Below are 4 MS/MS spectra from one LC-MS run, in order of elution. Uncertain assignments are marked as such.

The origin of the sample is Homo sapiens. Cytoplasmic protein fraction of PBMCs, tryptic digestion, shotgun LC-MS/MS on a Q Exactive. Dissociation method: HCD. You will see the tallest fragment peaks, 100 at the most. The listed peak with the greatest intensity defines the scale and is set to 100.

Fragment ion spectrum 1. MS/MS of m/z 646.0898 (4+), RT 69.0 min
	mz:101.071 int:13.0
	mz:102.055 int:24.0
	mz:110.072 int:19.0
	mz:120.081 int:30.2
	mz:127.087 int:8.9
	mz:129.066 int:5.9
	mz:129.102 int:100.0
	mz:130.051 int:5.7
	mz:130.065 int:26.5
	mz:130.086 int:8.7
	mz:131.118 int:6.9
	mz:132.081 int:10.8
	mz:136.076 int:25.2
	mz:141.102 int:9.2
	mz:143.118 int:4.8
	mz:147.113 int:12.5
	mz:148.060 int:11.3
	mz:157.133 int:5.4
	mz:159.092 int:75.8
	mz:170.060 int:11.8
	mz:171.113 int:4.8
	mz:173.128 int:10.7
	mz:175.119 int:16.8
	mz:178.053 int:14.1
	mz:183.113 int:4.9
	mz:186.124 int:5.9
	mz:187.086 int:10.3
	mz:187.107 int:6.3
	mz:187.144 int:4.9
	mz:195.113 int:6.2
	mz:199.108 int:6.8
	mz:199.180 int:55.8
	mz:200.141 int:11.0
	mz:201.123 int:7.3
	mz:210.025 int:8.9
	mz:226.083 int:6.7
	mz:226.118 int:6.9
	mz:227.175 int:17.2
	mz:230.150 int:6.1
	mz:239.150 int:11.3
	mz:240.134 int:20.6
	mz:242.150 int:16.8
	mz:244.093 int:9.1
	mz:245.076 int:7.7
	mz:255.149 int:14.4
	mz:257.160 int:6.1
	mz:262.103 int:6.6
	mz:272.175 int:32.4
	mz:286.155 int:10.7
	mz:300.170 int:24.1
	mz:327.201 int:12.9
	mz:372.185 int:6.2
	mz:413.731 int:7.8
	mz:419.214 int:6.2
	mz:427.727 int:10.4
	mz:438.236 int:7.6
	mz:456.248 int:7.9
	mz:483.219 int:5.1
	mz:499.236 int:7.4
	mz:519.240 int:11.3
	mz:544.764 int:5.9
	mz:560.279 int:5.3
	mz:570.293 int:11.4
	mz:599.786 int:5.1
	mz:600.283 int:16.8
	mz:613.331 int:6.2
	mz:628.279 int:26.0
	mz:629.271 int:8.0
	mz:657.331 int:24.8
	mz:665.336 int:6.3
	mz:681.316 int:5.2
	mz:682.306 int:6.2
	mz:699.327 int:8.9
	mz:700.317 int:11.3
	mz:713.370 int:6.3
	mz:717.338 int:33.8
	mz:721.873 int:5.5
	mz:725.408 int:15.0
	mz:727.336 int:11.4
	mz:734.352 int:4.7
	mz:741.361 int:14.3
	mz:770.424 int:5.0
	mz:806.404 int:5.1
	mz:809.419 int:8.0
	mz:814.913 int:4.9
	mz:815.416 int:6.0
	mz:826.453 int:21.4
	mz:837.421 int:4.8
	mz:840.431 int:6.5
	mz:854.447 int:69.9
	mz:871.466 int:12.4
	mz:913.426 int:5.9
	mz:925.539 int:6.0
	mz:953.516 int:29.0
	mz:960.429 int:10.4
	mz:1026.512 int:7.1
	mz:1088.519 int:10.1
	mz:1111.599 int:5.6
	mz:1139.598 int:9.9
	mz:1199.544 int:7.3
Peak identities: y1 +E = 148.060 | y2 +N = 262.103 | y4 +KE = 519.240 | y6 +PT = 717.338 | y8 +NE = 960.429 | y9 +K = 1088.519 | y9^2+ = 544.764 | y11^2+ +IQ = 665.336 | y12^2+ +L = 721.873 | y13^2+ +W = 814.913 | b2 +LL = 227.175 | b6 = 725.408 | b7 +E = 854.447 | b7^2+ = 427.727 | b8 +V = 953.516 | b9 +W = 1139.598 | y1-H2O = 130.051 | y2-H2O = 244.093 | y2-NH3 = 245.076 | y6-H2O = 699.327 | y6-NH3 = 700.317 | y10-NH3 = 1199.544 | y10-H2O^2+ = 599.786 | y10-NH3^2+ = 600.283 | y12-NH3^2+ = 713.370 | y13-NH3^2+ = 806.404 | b7-NH3 = 837.421 | b7-NH3^2+ = 419.214 | a2 = 199.180 | a7 = 826.453 | a9 = 1111.599 | int PTK = 327.201 | int KNE = 372.185 | int EPTK = 456.248 | int NRNN = 499.236 | immonium Q = 101.071 | immonium E = 102.055 | immonium W = 159.092 | y13^2+ isotope = 815.416
Match: LLNRNNEVWLIQKNEPTKENE (very high)

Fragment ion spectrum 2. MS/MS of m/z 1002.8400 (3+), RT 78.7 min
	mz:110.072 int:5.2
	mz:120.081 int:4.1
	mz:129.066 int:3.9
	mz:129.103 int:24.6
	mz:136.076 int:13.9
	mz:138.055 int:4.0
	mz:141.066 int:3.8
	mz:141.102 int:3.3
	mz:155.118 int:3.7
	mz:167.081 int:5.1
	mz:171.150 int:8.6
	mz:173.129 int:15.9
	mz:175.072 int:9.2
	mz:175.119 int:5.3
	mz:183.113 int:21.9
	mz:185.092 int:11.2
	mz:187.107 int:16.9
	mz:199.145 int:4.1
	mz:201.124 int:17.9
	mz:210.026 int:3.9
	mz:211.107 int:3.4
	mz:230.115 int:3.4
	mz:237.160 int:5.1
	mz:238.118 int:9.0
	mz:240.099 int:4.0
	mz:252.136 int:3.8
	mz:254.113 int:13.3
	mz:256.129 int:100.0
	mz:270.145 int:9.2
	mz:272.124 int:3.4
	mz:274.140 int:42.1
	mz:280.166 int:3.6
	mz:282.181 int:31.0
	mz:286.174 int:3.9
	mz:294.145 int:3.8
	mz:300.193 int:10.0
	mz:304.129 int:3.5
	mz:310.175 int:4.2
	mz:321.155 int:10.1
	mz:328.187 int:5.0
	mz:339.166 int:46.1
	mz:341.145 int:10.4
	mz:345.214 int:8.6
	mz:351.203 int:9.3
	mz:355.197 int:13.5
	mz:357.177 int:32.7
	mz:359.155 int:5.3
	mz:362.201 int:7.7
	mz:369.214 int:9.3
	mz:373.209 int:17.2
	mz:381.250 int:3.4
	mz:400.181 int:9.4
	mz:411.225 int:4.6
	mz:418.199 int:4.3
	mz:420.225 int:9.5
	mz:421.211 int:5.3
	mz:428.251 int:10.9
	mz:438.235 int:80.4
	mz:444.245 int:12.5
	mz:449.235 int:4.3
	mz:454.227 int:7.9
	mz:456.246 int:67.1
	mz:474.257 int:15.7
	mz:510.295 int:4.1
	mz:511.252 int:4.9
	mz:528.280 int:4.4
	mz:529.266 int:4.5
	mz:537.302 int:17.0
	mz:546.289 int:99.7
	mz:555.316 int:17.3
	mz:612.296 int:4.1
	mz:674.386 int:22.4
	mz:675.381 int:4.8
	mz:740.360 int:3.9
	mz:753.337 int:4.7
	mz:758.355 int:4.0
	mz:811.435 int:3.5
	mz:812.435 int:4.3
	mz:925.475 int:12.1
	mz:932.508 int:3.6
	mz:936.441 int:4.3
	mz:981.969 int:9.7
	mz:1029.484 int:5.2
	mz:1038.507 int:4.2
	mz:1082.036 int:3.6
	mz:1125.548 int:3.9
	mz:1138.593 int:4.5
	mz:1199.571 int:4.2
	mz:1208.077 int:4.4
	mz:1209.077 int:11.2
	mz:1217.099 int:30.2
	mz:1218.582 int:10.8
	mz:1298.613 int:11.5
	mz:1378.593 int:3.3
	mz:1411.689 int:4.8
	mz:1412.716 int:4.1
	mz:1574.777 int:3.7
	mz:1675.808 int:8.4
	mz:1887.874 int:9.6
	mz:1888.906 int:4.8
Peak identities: y3 +NTK = 362.201 | y4 +S = 449.235 | y5 +P = 546.289 | y6 +K = 674.386 | y7 +H = 811.435 | y8 +N = 925.475 | y10 +NV = 1138.593 | y11 +C[+57.0215] = 1298.613 | y12 +I = 1411.689 | y13 +Y = 1574.777 | y14 +T = 1675.808 | y22^2+ = 1217.099 | b2 +SS = 175.072 | b3 +V = 274.140 | b4 +V = 373.209 | b5 +T = 474.257 | y1-H2O = 129.103 | y5-H2O = 528.280 | y5-NH3 = 529.266 | y16-NH3 = 1887.874 | y22-H2O^2+ = 1208.077 | b3-H2O = 256.129 | b4-H2O = 355.197 | b5-H2O = 456.246 | b6-H2O = 555.316 | a4 = 345.214 | int PS-H2O = 167.081 | int VV-CO = 171.150 | int VT-CO = 173.129 | int VT-H2O = 183.113 | int PS = 185.092 | int SV = 187.107 | int VV = 199.145 | int VT = 201.124 | int TQ = 230.115 | int PSS-H2O = 254.113 | int PSS = 272.124 | int VVT-H2O = 282.181 | int SVV = 286.174 | int VVT = 300.193 | int PSSS = 359.155 | int PSNT = 400.181 | immonium H = 110.072 | immonium Y = 136.076 | y7 isotope = 812.435
Match: SSVVTVPSSSLGTQTYIC[+57.0215]NVNHKPSNTK with an M+1 precursor (moderate); or SSVVTVPSSSLGTQ[+0.9840]TYIC[+57.0215]NVNHKPSNTK (very low)

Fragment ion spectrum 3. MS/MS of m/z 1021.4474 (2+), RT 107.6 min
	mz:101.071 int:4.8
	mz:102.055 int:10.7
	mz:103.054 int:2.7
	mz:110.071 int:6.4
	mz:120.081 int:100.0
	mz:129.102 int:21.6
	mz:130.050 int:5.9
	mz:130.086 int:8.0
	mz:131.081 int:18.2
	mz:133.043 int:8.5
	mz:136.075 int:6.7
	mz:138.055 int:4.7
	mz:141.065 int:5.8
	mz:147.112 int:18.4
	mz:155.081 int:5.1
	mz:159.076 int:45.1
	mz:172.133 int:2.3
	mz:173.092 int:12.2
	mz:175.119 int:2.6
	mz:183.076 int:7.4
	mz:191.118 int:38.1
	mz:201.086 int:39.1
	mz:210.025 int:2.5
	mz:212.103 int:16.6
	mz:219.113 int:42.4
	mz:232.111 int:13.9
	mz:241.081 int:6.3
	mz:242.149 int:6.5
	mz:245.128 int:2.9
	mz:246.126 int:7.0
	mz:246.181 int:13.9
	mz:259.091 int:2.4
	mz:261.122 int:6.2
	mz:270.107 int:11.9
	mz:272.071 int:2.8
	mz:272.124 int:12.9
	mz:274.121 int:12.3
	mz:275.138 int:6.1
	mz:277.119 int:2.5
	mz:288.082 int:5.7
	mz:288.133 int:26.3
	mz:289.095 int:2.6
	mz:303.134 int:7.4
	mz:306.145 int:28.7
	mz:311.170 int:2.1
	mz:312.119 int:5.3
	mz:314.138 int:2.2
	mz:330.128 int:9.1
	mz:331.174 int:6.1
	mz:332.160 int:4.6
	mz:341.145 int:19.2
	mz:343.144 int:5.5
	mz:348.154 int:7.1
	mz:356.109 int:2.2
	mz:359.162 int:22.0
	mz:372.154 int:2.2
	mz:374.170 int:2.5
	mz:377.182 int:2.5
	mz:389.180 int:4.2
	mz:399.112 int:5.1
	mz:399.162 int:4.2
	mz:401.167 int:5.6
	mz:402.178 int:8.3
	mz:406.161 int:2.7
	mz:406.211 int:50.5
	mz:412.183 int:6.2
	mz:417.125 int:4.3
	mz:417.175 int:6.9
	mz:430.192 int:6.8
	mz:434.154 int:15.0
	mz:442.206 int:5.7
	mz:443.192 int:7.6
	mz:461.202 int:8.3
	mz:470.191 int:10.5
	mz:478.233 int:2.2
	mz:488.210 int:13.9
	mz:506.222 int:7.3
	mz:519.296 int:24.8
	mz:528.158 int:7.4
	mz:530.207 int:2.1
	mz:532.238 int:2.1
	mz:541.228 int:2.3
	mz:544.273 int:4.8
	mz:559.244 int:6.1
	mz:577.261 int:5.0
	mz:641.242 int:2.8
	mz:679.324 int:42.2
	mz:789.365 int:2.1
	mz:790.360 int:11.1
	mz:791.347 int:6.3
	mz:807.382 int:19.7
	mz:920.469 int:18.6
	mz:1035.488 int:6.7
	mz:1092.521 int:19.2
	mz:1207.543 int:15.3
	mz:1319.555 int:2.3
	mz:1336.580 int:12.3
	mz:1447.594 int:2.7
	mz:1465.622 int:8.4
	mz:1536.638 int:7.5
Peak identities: y1 +K = 147.112 | y2 +V = 246.181 | y3 +C[+57.0215] = 406.211 | y4 +L = 519.296 | y5 +C[+57.0215] = 679.324 | y6 +Q = 807.382 | y7 +L = 920.469 | y8 +D = 1035.488 | y9 +G = 1092.521 | y10 +D = 1207.543 | y11 +E = 1336.580 | y12 +E = 1465.622 | b2 +FA = 219.113 | b3 +S = 306.145 | b4 +A = 377.182 | b5 +E = 506.222 | b6 +A = 577.261 | y1-H2O = 129.102 | y1-NH3 = 130.086 | y3-NH3 = 389.180 | y6-NH3 = 790.360 | y11-NH3 = 1319.555 | b3-H2O = 288.133 | b5-H2O = 488.210 | b6-H2O = 559.244 | a2 = 191.118 | int AS-CO = 131.081 | int AS-H2O = 141.065 | int AS = 159.076 | int AE-CO = 173.092 | int AE-H2O = 183.076 | int AE = 201.086 | int EE-H2O = 241.081 | int LQ = 242.149 | int C[+57.0215]L-CO = 246.126 | int EE = 259.091 | int AEA = 272.124 | int C[+57.0215]L = 274.121 | int DGD = 288.082 | int QC[+57.0215] = 289.095 | int EAE-H2O = 312.119 | int EAE = 330.128 | int AEAE = 401.167 | int LQC[+57.0215] = 402.178 | int EDGD = 417.125 | int C[+57.0215]LC[+57.0215] = 434.154 | immonium Q = 101.071 | immonium E = 102.055 | immonium F = 120.081 | immonium C(cam) = 133.043
Match: FASAEAEEDGDLQC[+57.0215]LC[+57.0215]VK (very high)

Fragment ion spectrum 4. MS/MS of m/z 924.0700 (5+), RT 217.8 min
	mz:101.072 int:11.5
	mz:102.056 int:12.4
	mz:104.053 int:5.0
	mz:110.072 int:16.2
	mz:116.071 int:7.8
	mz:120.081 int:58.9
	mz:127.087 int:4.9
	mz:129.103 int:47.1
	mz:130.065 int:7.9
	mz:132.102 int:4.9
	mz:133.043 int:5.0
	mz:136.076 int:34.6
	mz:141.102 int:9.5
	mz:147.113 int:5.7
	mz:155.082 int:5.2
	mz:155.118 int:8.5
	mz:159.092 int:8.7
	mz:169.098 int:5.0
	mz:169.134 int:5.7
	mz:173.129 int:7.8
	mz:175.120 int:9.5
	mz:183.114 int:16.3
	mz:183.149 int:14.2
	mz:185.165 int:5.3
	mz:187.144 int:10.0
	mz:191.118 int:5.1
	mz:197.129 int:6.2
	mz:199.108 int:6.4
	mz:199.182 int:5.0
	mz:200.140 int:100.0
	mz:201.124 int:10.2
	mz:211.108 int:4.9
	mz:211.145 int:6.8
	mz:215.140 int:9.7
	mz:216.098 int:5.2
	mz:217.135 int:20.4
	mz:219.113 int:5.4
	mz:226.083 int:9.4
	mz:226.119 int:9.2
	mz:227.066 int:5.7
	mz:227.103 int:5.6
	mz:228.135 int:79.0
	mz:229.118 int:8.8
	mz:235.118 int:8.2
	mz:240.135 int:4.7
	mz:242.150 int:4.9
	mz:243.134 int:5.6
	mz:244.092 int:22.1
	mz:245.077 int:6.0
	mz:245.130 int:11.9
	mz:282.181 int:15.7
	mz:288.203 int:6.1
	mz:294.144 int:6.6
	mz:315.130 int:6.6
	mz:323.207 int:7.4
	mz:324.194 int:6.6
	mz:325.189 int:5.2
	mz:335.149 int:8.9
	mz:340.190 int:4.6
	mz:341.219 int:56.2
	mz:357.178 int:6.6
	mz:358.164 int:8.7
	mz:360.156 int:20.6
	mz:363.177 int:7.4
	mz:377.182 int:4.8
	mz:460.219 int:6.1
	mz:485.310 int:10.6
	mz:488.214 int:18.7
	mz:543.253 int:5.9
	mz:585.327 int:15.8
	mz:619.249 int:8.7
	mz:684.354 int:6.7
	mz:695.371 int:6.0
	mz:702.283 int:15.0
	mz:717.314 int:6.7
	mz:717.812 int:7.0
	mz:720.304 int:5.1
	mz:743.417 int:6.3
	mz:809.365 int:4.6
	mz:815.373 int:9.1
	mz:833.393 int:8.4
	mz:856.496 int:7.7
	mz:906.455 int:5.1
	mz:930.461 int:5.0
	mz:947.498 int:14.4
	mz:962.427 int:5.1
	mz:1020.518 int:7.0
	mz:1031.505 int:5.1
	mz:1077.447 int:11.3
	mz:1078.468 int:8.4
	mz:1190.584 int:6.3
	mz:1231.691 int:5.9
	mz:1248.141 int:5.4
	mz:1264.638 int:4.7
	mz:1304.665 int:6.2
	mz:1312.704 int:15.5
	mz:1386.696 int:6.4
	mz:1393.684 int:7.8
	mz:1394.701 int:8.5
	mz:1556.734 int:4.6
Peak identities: y1 +L = 132.102 | y5 = 585.327 | y8 +PHQ = 947.498 | y11 +PYW = 1393.684 | y21^2+ = 1312.704 | b2 +NL = 228.135 | b3 +I = 341.219 | b26^3+ = 1020.518 | y2-NH3 = 229.118 | y3-H2O = 357.178 | y3-NH3 = 358.164 | y6-H2O = 695.371 | y8-NH3 = 930.461 | b2-NH3 = 211.108 | b3-H2O = 323.207 | b3-NH3 = 324.194 | a2 = 200.140 | int IP-CO = 183.149 | int TI-CO = 187.144 | int AF-CO = 191.118 | int TI-H2O = 197.129 | int PE-CO = 199.108 | int IP = 211.145 | int TI = 215.140 | int DQ-CO = 216.098 | int PF-CO = 217.135 | int AF = 219.113 | int QP = 226.119 | int ED-H2O = 227.066 | int PE = 227.103 | int PH = 235.118 | int IE = 243.134 | int DQ = 244.092 | int ED = 245.077 | int PF = 245.130 | int NEA = 315.130 | int PIE = 340.190 | int PFD = 360.156 | int PHQ = 363.177 | int KLDK = 485.310 | int PFDQ = 488.214 | int PETKLD = 684.354 | int PFDQMT = 720.304 | immonium Q = 101.072 | immonium E = 102.056 | immonium M = 104.053 | immonium H = 110.072 | immonium F = 120.081 | immonium Y = 136.076 | immonium W = 159.092
Match: NLIPFDQMTIEDLNEAFPETKLDKKKYPYWPHQPIENL with an M+1 precursor (low); or NLIPFDQMTIEDLN[+0.9840]EAFPETKLDKKKYPYWPHQPIENL (very low); or NLIPFDQ[+0.9840]MTIEDLNEAFPETKLDKKKYPYWPHQPIENL (very low)